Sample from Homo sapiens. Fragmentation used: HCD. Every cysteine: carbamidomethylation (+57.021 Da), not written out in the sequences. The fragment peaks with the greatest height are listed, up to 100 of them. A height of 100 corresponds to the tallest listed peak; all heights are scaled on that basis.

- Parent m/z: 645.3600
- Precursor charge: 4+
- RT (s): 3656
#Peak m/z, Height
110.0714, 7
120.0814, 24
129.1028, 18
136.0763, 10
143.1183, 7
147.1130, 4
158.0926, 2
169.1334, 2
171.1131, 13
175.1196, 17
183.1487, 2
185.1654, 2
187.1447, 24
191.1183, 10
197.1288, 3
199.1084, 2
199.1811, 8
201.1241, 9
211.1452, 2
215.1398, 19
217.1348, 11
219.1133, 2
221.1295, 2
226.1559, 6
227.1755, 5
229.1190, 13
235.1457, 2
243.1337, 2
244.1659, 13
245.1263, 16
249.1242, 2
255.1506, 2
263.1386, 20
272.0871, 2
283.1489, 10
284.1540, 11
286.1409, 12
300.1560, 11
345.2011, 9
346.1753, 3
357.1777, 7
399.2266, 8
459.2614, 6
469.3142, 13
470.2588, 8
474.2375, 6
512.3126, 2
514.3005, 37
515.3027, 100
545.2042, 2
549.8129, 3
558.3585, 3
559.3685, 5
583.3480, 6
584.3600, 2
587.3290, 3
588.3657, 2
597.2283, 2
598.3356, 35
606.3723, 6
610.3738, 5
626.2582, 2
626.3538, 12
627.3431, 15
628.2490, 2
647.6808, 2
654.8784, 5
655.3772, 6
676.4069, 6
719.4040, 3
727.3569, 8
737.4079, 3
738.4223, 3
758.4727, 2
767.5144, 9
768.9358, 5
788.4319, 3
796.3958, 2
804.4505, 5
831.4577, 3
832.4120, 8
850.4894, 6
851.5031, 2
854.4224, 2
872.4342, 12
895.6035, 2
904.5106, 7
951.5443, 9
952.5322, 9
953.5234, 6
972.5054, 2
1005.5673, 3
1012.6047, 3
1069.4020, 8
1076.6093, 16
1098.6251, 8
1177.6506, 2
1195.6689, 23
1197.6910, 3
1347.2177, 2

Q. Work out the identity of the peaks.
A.
147.1130 y_1
244.1659 y_2
469.3142 y_4
606.3723 y_5
737.4079 y_6
850.4894 y_7
951.5443 y_8
1098.6251 y_9
549.8129 y_9²⁺
1195.6689 y_10
598.3356 y_10²⁺
654.8784 y_11²⁺
719.4040 y_12²⁺
768.9358 y_13²⁺
804.4505 y_14²⁺
227.1755 b_2
399.2266 b_4
512.3126 b_5
583.3480 b_6
872.4342 b_9
129.1028 y_1-H2O
226.1559 y_2-H2O
1177.6506 y_10-H2O
854.4224 b_9-H2O
199.1811 a_2
286.1409 LGD internal
300.1560 DLA internal
346.1753 PFT internal
357.1777 GDLA internal
459.2614 LPFT internal
727.3569 PFTLMH internal
110.0714 H immonium
120.0814 F immonium
655.3772 y_11²⁺ iso1

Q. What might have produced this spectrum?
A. LLGDLASSDVAVELPFTLMHPKPK (0.99)

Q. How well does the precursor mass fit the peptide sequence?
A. Compared with the calculated m/z (645.3542), the error amounts to +9.0 ppm.

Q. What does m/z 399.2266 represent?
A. What appears at m/z 399.2266 is b_4, namely the first 4 residues (LLGD), charge 1+.

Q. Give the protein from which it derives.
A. Beta-arrestin-1 (ARRB1, P49407), residues 334 to 357.

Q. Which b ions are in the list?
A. b2, b4, b5, b6 and b9.